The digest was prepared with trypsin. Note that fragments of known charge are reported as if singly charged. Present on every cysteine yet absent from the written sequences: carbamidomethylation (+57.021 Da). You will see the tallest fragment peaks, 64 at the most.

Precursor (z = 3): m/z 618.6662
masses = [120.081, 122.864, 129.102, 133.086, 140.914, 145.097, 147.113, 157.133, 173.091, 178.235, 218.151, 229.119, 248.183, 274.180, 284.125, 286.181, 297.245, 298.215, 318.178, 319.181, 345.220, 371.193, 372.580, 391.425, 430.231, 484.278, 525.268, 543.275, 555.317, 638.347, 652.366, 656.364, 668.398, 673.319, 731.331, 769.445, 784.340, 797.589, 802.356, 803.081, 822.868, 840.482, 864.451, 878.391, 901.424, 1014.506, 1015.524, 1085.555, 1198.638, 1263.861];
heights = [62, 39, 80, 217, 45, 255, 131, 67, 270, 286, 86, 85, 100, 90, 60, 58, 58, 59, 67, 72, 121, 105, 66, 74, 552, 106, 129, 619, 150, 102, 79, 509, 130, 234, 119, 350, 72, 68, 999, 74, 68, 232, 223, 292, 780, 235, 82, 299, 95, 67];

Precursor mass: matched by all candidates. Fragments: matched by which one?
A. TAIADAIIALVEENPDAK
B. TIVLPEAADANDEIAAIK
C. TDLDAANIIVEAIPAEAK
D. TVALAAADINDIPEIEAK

Candidate A.

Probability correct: 99%
Annotation:
| m/z | ion |
|---|---|
| 129.102 | y_1-H2O |
| 145.097 | a_2 |
| 147.113 | y_1 |
| 173.091 | b_2 |
| 218.151 | y_2 |
| 229.119 | int. VE |
| 284.125 | int. PDA |
| 286.181 | b_3 |
| 298.215 | int. AII |
| 371.193 | int. AIAD |
| 430.231 | y_4 |
| 525.268 | b_6-H2O |
| 543.275 | b_6 |
| 638.347 | b_7-H2O |
| 656.364 | b_7 |
| 673.319 | y_6 |
| 769.445 | b_8 |
| 784.340 | y_7-H2O |
| 802.356 | y_7 |
| 840.482 | b_9 |
| 901.424 | y_8 |
| 1014.506 | y_9 |
| 1085.555 | y_10 |
| 1198.638 | y_11 |